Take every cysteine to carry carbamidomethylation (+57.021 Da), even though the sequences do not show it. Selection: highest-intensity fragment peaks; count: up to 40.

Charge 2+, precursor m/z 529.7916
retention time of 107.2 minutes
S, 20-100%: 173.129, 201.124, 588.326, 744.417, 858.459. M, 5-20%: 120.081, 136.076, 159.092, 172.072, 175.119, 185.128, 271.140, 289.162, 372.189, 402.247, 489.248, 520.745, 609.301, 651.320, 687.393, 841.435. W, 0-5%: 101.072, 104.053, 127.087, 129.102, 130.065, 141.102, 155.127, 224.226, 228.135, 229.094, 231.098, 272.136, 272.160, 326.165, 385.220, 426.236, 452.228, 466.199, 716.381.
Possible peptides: {"SLNGVWLNR": "very high, 99%"}
Modified residues: none; Theoretical neutral mass: 1057.5669 Da; Matched intensity: 77%; Cleavages seen: 7 of 8; Precursor neutral mass: 1057.569 Da; Order taken from the database: S1-L2
Interpreted peaks:
ion	m/z
W immonium	159.092
NG internal	172.072
a2+	173.129
y1+	175.119
b2+	201.124
LN internal	228.135
NGV internal	271.140
y2-NH3+	272.136
y2+	289.162
b4+	372.189
y3-NH3+	385.220
y3+	402.247
y4+	588.326
y5+	687.393
y6+	744.417
y7-NH3+	841.435
y7+	858.459

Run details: The biological source of the sample is Homo sapiens. Digestion of the proteins employed trypsin. Fragmentation was carried out by HCD.